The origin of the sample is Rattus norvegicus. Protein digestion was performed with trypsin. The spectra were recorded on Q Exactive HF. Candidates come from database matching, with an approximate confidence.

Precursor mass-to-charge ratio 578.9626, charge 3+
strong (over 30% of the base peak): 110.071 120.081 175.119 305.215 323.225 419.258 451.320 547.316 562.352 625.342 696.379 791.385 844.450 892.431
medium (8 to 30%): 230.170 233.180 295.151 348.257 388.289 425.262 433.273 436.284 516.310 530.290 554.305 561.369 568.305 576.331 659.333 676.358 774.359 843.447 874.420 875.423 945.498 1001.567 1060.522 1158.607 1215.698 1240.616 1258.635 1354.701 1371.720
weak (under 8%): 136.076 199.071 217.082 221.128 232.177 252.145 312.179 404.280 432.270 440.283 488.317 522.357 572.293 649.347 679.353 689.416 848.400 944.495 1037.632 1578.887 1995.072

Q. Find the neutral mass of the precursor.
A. A neutral mass of 1733.866 Da follows from (m/z − 1.00728) × 3.

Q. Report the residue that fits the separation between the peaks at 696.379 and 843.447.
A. The gap amounts to 147.068; the matching residue is phenylalanine (F) at residue mass 147.068.

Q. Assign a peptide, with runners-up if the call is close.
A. (+304.21)-NQEDTFAAELHR
Estimated probability: 99%

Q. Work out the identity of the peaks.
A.
ion	m/z
immonium H	110.07
immonium F	120.08
y1+	175.12
int(DT-H2O)	199.07
int(DT)	217.08
y2-NH3+	295.15
whole tag	305.22
y2+	312.18
b1+	419.26
y3+	425.26
b2-NH3+	530.29
b2+	547.32
y4+	554.31
y5+	625.34
b3-NH3+	659.33
b3+	676.36
y6-NH3+	679.35
y6+	696.38
b4-NH3+	774.36
b4+	791.39
y7+	843.45
b5-H2O+	874.42
b5-H2O+ isotope	875.42
b5+	892.43
y8+	944.50

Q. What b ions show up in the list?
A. b1, b2, b3, b4 and b5.

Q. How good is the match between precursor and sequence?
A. The error is +0.1 ppm, given a calculated m/z of 578.9625.

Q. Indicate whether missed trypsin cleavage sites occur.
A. No missed cleavages.

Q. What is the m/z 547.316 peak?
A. At m/z 547.316: b2+, corresponding to the first 2 residues (NQ), charge 1+.